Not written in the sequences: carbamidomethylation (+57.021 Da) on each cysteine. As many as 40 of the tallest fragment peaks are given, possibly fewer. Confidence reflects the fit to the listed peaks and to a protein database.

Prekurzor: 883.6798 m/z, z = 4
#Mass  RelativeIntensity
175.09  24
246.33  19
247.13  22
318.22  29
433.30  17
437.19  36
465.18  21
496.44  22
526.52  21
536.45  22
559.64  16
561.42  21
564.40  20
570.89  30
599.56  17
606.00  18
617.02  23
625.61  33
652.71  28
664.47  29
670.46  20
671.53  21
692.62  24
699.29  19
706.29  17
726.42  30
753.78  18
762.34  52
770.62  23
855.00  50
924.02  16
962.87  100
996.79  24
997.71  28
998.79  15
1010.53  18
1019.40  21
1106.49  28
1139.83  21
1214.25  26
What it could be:
  AMDFVQGQQTSGASSISQWAAVAALDGTQEHLAR (prob. 0.99)
Calculated monoisotopic mass: 3530.6848 Da
Mass error: +1.5 ppm
Residues whose order the peaks leave open: A1-D3, G7-S15, S17-Q18, A21-A23, L25-Q29, H31-L32, A33-R34
Ion assignments: 246.33 (y2) | 496.44 (y4) | 625.61 (y5) | 1139.83 (y10) | 606.00 (y11^2) | 726.42 (y14^2) | 762.34 (y15^2) | 855.00 (y16^2) | 962.87 (y18^2) | 1019.40 (y19^2) | 318.22 (b3) | 465.18 (b4) | 564.40 (b5) | 692.62 (b6) | 996.79 (b19-H2O^2) | 437.19 (a4) | 536.45 (a5) | 664.47 (a6) | 175.09 (y1 or a2) | 1106.49 (b10 or y21^2)

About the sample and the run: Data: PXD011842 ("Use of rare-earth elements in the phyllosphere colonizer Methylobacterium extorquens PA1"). Biological source: Methylorubrum extorquens PA1. Sample details: strain: PA1; material: bacterial cells. enzyme=trypsin. The fragmentation method was HCD, and the measurements were made on Orbitrap Fusion. Fragments were measured at unit resolution, so match them within 0.5 m/z.